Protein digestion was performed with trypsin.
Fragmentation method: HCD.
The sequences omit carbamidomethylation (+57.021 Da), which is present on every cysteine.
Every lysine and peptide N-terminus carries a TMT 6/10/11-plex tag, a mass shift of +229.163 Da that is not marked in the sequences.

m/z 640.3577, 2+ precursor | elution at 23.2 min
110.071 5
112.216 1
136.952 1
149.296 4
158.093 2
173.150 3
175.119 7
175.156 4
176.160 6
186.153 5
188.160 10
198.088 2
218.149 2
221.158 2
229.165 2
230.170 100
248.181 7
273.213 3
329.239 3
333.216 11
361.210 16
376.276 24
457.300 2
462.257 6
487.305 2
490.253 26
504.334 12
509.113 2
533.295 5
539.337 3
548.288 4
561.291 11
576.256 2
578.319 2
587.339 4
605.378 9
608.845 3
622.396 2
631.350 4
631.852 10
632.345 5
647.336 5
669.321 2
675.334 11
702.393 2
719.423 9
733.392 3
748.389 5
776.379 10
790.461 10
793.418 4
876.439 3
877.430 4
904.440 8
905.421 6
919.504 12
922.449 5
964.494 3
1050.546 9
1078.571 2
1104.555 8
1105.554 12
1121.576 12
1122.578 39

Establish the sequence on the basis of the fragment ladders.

For precursor m/z 640.3577 and charge 2+: neutral mass 1278.701 Da.

y ladder, starting at 19.018 for water plus a proton, read from the C-terminus:
y1 376.276: +357.258 = K(+229.16)
y2 504.334: +128.058 = Q
y3 605.378: +101.044 = T
y4 719.423: +114.045 = N
y5 790.461: +71.038 = A
y6 919.504: +129.043 = E
Going from the last y ion to the whole peptide (MH+): 360.20 = M with the terminal +229.16

The b ladder begins at 1.007 (a proton) and is read from the N-terminus:
b1 361.210: +360.203 = M with the terminal +229.16
b2 490.253: +129.043 = E
b3 561.291: +71.038 = A
b4 675.334: +114.043 = N
b5 776.379: +101.045 = T
b6 904.440: +128.061 = Q
Between the last b ion and the whole peptide (MH+ - H2O): 357.26 = K(+229.16)

The sequence assigned to this spectrum is MEANTQK, and its computed mass is 1278.701 Da.

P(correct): 0.99
Labelled peaks: 230.170 = tag ion; 333.216 = a1; 361.210 = b1; 376.276 = y1; 462.257 = a2; 487.305 = y2-NH3; 490.253 = b2; 504.334 = y2; 533.295 = a3; 561.291 = b3; 605.378 = y3; 631.350 = precursor-H2O 2+; 647.336 = a4; 675.334 = b4; 702.393 = y4-NH3; 719.423 = y4; 748.389 = a5; 776.379 = b5; 790.461 = y5; 876.439 = a6; 904.440 = b6; 919.504 = y6